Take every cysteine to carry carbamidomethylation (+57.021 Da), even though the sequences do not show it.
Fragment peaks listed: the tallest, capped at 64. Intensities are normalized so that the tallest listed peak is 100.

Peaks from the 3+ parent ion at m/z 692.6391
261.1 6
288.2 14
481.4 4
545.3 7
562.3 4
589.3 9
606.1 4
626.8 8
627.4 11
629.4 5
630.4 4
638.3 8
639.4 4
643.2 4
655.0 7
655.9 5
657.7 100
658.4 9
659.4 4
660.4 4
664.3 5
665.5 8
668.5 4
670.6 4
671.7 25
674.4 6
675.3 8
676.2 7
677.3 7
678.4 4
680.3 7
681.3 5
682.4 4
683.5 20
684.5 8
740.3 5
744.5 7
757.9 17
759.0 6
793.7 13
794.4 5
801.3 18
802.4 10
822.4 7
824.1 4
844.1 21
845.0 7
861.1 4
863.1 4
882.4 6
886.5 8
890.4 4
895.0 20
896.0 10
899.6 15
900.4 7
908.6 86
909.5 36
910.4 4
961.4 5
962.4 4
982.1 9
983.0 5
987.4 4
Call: LM(ox)ETADFYKCPDEGDLR
P(correct): 99%
Mods: oxidation on M2
Observed mass: 2074.895 Da
Ion assignments:
261.1 6 b2
288.2 14 y2
481.4 4 none
545.3 7 none
562.3 4 b5
589.3 9 y5
606.1 4 none
626.8 8 y10^2+
627.4 11 none
629.4 5 none
630.4 4 none
638.3 8 b10^2+
639.4 4 none
643.2 4 none
655.0 7 none
655.9 5 none
657.7 100 none
658.4 9 none
659.4 4 none
660.4 4 none
664.3 5 none
665.5 8 none
668.5 4 none
670.6 4 none
671.7 25 none
674.4 6 none
675.3 8 none
676.2 7 none
677.3 7 b6
678.4 4 b6 13C
680.3 7 none
681.3 5 none
682.4 4 none
683.5 20 none
684.5 8 none
740.3 5 none
744.5 7 none
757.9 17 y12^2+
759.0 6 none
793.7 13 y13^2+
794.4 5 none
801.3 18 y7
802.4 10 y7 13C
822.4 7 none
824.1 4 none
844.1 21 y14^2+
845.0 7 none
861.1 4 none
863.1 4 none
882.4 6 none
886.5 8 none
890.4 4 none
895.0 20 b15^2+
896.0 10 none
899.6 15 y15-18^2+
900.4 7 none
908.6 86 y15^2+
909.5 36 none
910.4 4 none
961.4 5 y8
962.4 4 y8 13C
982.1 9 y16^2+
983.0 5 none
987.4 4 b8

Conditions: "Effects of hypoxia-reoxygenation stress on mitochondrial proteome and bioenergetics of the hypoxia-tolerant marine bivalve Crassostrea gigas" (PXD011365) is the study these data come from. The sample was sourced from Magallana gigas. The sample: material: gill mitochondria; extract: phosphoprotein-enriched mitochondrial proteins. Proteolysis was carried out with trypsin. Fragment tolerance: 0.5 m/z.